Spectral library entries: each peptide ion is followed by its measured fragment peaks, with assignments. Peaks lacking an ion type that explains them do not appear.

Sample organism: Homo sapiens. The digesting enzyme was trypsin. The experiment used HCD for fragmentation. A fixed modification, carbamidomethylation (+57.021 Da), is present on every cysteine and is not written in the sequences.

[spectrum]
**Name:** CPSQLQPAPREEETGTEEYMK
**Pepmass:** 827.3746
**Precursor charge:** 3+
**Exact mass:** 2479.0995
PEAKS
{101.071, 3} (imm(Q))
{102.056, 2} (imm(E))
{104.053, 2} (imm(M))
{129.102, 8} (y_1-H2O)
{130.086, 6} (y_1-NH3)
{133.043, 14} (a_1)
{136.075, 18} (imm(Y))
{141.102, 3} (PA-CO internal)
{147.113, 15} (y_1)
{169.097, 3} (PA internal)
{216.098, 13} (SQ internal)
{230.096, 9} (a_2)
{240.080, 3} (b_2-H2O)
{242.151, 3} (QL internal)
{258.090, 16} (b_2)
{278.153, 15} (y_2)
{313.150, 3} (PSQ internal)
{327.111, 3} (b_3-H2O)
{329.182, 5} (SQL internal)
{345.122, 20} (b_3)
{426.235, 6} (PSQL internal)
{441.218, 13} (y_3)
{455.172, 9} (b_4-H2O)
{456.157, 14} (b_4-NH3)
{473.182, 12} (b_4)
{554.296, 2} (PSQLQ internal)
{558.272, 3} (a_5)
{569.235, 11} (b_5-NH3)
{570.254, 5} (y_4)
{586.266, 13} (b_5)
{696.319, 2} (b_6-H2O)
{714.324, 10} (b_6)
{774.030, 12} (y_20^3)
{799.853, 16} (y_13^2)
{821.371, 22} (prec-H2O^3)
{874.886, 2} (y_15-H2O^2)
{875.390, 4} (y_15-NH3^2)
{883.900, 75} (y_15^2)
{884.400, 100} (y_15^2 13C)
{938.919, 8} (y_16-H2O^2)
{939.419, 26} (y_16-NH3^2)
{947.928, 17} (y_16^2)
{948.425, 24} (y_16^2 13C)
{1004.471, 21} (y_17^2)
{1004.967, 29} (y_17^2 13C)
{1011.449, 3} (b_18-H2O^2)
{1020.454, 8} (b_18^2)
{1059.982, 7} (y_18-NH3^2)
{1068.495, 7} (y_18^2)
{1068.996, 10} (y_18^2 13C)
{1093.477, 3} (b_19-NH3^2)
{1093.983, 6} (b_19-NH3^2 13C)
{1112.012, 23} (y_19^2)
{1160.551, 3} (y_20^2)
Reliability: confident

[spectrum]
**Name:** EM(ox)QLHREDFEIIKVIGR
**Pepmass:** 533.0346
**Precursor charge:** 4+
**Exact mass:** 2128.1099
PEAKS
{101.071, 5} (imm(Q))
{102.055, 6} (a_1)
{110.072, 5} (imm(H))
{120.081, 5} (imm(F))
{175.119, 8} (y_1)
{213.087, 5} (b_2-CH4SO)
{213.159, 2} (VI internal)
{222.650, 5} (y_4^2)
{232.140, 14} (y_2)
{242.186, 5} (IK internal)
{259.075, 8} (b_2-H2O)
{277.086, 2} (b_2)
{278.184, 5} (y_5-NH3^2)
{286.698, 18} (y_5^2)
{343.239, 4} (y_6^2)
{345.225, 46} (y_3)
{387.134, 12} (b_3-H2O)
{399.782, 4} (y_7^2)
{444.293, 72} (y_4)
{492.285, 12} (y_12^3)
{492.617, 12} (y_12^3 13C)
{500.777, 4} (y_16^4)
{501.025, 2} (y_16^4 13C)
{517.035, 6} (prec-CH4SO^4)
{517.286, 8} (prec-CH4SO^4 13C)
{519.223, 8} (b_8-H2O^2)
{528.533, 78} (prec-H2O^4)
{528.784, 100} (prec-NH3^4)
{537.832, 4} (y_9^2)
{537.971, 28} (y_13^3)
{572.388, 49} (y_5)
{575.666, 18} (y_14^3)
{592.761, 6} (b_9-H2O^2)
{595.354, 2} (y_10^2)
{618.354, 27} (y_15^3)
{657.283, 47} (b_10-H2O^2)
{666.288, 30} (b_10^2)
{685.471, 9} (y_6)
{713.824, 24} (b_11-H2O^2)
{722.829, 12} (b_11^2)
{770.368, 4} (b_12-H2O^2)
Reliability: confident

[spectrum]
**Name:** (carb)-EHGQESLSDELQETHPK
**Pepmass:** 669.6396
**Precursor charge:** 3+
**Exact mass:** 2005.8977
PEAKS
{147.113, 21} (y_1)
{244.166, 71} (y_2)
{310.113, 12} (b_2)
{316.150, 42} (LSD internal)
{332.109, 16} (SDE internal)
{347.133, 16} (b_6-H2O^2)
{361.185, 7} (y_6-H2O^2)
{361.679, 13} (y_6-NH3^2)
{381.223, 17} (y_3)
{426.733, 20} (y_7^2)
{482.274, 26} (y_4)
{495.195, 14} (b_4)
{611.316, 59} (y_5)
{624.235, 23} (b_5)
{663.642, 16} (prec-H2O^3)
{663.967, 22} (prec-NH3^3)
{693.251, 36} (b_6-H2O)
{711.266, 40} (b_6)
{722.353, 41} (y_6-NH3)
{739.372, 100} (y_6)
{806.341, 19} (b_7-H2O)
{824.353, 25} (b_7)
{849.404, 12} (y_15^2)
{852.462, 47} (y_7)
{893.373, 7} (b_8-H2O)
{911.382, 16} (b_8)
{981.501, 20} (y_8)
{1026.413, 29} (b_9)
{1096.519, 22} (y_9)
{1155.454, 65} (b_10)
{1183.566, 26} (y_10)
{1268.544, 14} (b_11)
Reliability: confident

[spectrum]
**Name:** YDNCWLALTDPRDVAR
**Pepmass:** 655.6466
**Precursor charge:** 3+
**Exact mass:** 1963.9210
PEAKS
{133.043, 2} (imm(C(cam)))
{136.076, 35} (imm(Y))
{159.092, 2} (imm(W))
{175.119, 6} (y_1)
{185.129, 1} (LA internal)
{251.102, 6} (a_2)
{275.080, 2} (NC internal)
{279.097, 7} (b_2)
{345.224, 6} (y_3)
{357.206, 100} (y_6^2)
{369.190, 1} (DPR internal)
{393.141, 2} (b_3)
{465.241, 2} (y_8^2)
{521.786, 6} (y_9^2)
{539.294, 2} (PRDVA internal)
{557.305, 20} (y_10^2)
{613.846, 26} (y_11^2)
{696.376, 5} (y_6-NH3)
{706.887, 23} (y_12^2)
{713.404, 17} (y_6)
{786.901, 8} (y_13^2)
{835.406, 2} (y_14-NH3^2)
{843.920, 11} (y_14^2)
{892.921, 2} (y_15-NH3^2)
{901.433, 7} (y_15^2)
Reliability: confident

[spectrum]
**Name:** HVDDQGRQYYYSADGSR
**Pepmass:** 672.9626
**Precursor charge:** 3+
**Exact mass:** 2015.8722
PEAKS
{110.072, 100} (imm(H))
{136.076, 11} (imm(Y))
{175.119, 10} (y_1)
{209.139, 79} (a_2)
{237.135, 41} (b_2)
{319.172, 44} (y_3)
{434.199, 7} (y_4)
{467.189, 9} (b_4)
{667.297, 8} (prec-NH3^3)
{713.309, 7} (b_11^2)
{755.318, 7} (y_7)
{775.852, 30} (y_13^2)
{776.351, 42} (y_13^2 13C)
{833.363, 12} (y_14^2)
{890.878, 77} (y_15^2)
{940.406, 41} (y_16^2)
Reliability: confident